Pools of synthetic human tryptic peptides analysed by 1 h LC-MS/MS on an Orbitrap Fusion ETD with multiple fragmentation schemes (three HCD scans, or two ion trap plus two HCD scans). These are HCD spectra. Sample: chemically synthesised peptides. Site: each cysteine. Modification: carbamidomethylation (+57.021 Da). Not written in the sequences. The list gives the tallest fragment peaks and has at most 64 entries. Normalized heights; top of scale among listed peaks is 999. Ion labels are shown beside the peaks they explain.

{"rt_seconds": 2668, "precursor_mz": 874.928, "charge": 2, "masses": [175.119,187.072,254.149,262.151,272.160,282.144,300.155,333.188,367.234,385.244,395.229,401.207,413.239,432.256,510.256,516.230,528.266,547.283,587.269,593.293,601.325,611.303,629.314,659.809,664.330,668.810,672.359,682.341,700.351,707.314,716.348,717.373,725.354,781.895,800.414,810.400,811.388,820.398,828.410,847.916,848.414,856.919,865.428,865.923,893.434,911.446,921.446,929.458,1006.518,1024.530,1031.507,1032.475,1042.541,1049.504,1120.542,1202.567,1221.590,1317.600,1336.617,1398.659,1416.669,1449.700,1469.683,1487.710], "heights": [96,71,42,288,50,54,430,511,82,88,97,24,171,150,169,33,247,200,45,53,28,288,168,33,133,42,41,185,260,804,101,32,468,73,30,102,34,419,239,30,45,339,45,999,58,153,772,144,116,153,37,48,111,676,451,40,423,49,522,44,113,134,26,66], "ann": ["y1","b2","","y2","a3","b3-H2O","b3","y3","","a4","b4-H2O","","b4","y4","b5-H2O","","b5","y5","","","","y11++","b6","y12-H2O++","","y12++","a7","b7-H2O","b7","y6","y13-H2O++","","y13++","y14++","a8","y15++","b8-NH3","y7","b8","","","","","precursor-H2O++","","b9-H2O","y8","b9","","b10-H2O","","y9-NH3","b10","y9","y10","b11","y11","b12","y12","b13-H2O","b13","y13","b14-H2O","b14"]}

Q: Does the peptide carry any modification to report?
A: No modifications to list.

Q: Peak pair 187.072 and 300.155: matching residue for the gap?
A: The two peaks differ by 113.083; this matches leucine or isoleucine (L/I), residue mass 113.084.

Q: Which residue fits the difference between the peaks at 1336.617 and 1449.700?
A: The observed gap, 113.083, agrees with the residue mass of leucine or isoleucine (L/I), 113.084.

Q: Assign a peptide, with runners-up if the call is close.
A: EGILDTAQTICDVASR
Reliability: very strong, 99%

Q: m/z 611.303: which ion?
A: You are looking at y11++ at m/z 611.303, which corresponds to the last 11 residues (TAQTICDVASR), charge 2+.

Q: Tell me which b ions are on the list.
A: b2, b3, b4, b5, b6, b7, b8, b9, b10, b11, b12, b13 and b14.

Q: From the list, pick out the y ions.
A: y1, y2, y3, y4, y5, y6, y7, y8, y9, y10, y11, y12, y13, y14 and y15.